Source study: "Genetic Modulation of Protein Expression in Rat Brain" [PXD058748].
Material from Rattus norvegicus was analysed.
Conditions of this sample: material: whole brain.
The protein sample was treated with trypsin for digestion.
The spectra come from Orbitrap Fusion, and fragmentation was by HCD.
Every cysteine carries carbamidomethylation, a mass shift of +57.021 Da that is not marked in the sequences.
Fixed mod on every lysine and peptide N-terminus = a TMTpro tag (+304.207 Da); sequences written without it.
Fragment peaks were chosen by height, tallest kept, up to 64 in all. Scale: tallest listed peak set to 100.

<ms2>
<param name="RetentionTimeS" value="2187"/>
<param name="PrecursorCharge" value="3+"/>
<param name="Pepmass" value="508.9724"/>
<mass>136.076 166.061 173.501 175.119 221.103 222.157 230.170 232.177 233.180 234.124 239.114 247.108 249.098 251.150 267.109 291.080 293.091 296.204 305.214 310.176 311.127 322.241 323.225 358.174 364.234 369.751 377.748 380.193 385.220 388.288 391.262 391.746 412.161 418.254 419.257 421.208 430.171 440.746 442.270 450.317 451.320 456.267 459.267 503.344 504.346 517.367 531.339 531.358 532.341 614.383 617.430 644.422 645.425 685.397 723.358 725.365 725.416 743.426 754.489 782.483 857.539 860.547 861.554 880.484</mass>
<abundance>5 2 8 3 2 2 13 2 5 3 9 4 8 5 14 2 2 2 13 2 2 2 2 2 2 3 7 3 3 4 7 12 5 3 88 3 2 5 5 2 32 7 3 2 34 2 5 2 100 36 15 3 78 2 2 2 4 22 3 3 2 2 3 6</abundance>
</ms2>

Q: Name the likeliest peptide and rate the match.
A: NLLHEYK
Estimated confidence: high, 99%
Close rivals: none in contention

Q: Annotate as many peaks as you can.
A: 136.076 [Imm-Y]; 239.114 [internal HE-CO]; 249.098 [internal HE-H2O]; 251.150 [internal LH]; 267.109 [internal HE]; 305.214 [cleaved tag]; 364.234 [internal LLH]; 380.193 [internal LHE]; 391.262 [a1]; 391.746 [b4++]; 412.161 [internal HEY-H2O]; 419.257 [b1]; 430.171 [internal HEY]; 440.746 [y4++]; 451.320 [y1]; 456.267 [b5++]; 504.346 [a2]; 532.341 [b2]; 614.383 [y2]; 617.430 [a3]; 645.425 [b3]; 725.416 [y3-H2O]; 743.426 [y3]; 754.489 [a4]; 782.483 [b4]; 880.484 [y4]

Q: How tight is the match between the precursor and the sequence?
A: The mass error is -0.2 ppm, as the calculated m/z is 508.9725.